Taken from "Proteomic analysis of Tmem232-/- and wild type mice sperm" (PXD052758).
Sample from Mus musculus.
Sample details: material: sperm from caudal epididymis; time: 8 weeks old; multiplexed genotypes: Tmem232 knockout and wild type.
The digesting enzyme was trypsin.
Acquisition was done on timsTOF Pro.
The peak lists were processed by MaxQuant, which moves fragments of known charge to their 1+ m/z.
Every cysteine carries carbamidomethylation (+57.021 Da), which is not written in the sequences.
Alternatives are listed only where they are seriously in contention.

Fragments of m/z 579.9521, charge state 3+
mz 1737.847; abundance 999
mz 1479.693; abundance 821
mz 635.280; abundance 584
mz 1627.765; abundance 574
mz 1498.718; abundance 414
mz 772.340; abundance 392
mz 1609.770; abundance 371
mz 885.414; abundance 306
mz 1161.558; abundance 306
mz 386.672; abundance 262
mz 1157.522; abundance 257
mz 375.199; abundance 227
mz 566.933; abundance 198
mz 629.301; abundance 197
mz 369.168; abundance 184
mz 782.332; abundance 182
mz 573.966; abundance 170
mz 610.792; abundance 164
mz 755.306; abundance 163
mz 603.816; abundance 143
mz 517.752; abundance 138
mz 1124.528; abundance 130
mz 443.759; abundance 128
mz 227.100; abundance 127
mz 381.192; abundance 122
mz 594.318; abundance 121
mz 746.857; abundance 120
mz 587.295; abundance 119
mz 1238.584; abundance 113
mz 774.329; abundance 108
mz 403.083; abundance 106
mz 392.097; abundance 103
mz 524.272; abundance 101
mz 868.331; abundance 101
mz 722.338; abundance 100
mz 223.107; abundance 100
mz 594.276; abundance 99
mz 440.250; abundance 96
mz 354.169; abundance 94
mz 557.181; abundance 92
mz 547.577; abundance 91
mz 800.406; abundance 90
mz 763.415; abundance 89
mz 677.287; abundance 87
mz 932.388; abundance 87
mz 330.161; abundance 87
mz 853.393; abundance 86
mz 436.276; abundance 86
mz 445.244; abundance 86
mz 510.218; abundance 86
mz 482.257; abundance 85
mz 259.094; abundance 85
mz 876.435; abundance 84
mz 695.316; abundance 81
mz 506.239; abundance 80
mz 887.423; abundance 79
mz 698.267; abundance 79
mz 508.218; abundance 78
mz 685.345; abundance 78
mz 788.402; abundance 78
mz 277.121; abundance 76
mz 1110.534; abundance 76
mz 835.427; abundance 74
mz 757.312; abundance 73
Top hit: KQ[-17.0265]ELEEILHEMEAR
Estimated confidence: 0.70
Other candidates: other, probability 0.30
Observed mass: 1736.834 Da
Interpreted peaks: 375.20 = y3 +EAR | 506.24 = y4 +M | 635.28 = y5 +E | 772.34 = y6 +H | 386.67 = y6^2 | 885.41 = y7 +L | 685.35 = y11^2 | 1498.72 = y12 +E | 1609.77 = y13 +Q[-17.0265] | 482.26 = b4 | 746.86 = b12^2 | 755.31 = y6-17 | 1110.53 = y9-17 | 1238.58 = y10-18 | 223.11 = b2-17 | 594.28 = b5-17 | 722.34 = b6-18 | 835.43 = b7-18 | 1737.85 = parent